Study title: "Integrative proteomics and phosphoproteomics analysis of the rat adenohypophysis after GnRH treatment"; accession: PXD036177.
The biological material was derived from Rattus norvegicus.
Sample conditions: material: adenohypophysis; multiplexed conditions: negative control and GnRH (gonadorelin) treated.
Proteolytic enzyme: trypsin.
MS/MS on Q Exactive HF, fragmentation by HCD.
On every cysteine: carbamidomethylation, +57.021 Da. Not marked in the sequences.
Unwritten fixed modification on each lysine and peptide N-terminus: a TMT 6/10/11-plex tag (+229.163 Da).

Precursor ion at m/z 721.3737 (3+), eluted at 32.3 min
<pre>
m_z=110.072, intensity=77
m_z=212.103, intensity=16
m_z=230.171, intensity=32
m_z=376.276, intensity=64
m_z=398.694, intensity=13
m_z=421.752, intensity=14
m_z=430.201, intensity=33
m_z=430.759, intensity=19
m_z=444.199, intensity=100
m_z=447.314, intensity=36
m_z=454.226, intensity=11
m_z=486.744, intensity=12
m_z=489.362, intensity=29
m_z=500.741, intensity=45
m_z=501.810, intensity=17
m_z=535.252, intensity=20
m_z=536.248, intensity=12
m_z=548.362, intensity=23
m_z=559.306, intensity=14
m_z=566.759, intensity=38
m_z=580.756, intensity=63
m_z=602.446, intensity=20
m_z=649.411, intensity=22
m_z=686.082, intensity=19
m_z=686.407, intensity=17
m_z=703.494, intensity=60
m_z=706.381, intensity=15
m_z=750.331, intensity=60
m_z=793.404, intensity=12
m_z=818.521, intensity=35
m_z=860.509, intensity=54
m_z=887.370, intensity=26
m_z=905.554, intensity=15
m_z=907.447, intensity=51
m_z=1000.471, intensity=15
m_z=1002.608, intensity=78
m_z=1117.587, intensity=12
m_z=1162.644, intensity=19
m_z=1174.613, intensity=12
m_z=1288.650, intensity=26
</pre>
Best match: DSGTCHLCPSN[+0.9840]TILK - 0.99
Chemical formula: C85[13C]8H154N22[15N]2O30S2
Error: +3.7 ppm
Intensity explained: 58%
Backbone bonds with an ion: 10 of 14
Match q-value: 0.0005
Protein match: Endosome-lysosome associated apoptosis and autophagy regulator 1 (Elapor1, F1MAB2)
Species: Rattus norvegicus
Order taken from the database: D1-C5
Assigned peaks: [(110.072, "imm H"), (230.171, "intact tag"), (376.276, "y1"), (444.199, "b6^2"), (489.362, "y2"), (500.741, "b7^2"), (501.810, "y7^2"), (580.756, "b8^2"), (602.446, "y3"), (703.494, "y4"), (750.331, "b5"), (818.521, "y5"), (905.554, "y6"), (1000.471, "b7"), (1002.608, "y7"), (1162.644, "y8")]